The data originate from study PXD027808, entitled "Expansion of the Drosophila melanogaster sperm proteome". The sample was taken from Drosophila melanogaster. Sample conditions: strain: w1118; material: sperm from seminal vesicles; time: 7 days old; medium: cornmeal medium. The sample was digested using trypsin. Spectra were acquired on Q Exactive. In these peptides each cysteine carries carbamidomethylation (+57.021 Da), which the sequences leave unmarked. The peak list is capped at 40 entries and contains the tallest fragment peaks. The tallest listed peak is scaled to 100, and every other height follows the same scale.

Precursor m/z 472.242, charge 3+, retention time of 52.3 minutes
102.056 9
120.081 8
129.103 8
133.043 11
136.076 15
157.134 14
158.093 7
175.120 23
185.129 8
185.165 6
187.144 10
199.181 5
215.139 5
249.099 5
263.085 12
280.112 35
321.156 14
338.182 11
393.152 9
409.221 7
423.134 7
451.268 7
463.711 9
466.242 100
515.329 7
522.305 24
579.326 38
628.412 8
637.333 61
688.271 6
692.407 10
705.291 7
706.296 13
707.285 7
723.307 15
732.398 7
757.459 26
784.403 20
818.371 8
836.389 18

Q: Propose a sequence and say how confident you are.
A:
1) QHGSPSELIGAYR [high]

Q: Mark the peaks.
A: 175.12 (y1), 338.18 (y2), 409.22 (y3), 466.24 (y4), 579.33 (y5), 692.41 (y6), 723.31 (b7), 836.39 (b8), 158.09 (y1-NH3), 321.16 (y2-NH3), 249.10 (b2-NH3), 393.15 (b4-NH3), 705.29 (b7-H2O), 818.37 (b8-H2O), 102.06 (immonium E), 136.08 (immonium Y)
Probable second peptide in the scan: CFDAIYR (2+, m/z 472.72): 423.13 (b3), 451.27 (y3), 522.31 (y4), 637.33 (y5), 784.40 (y6)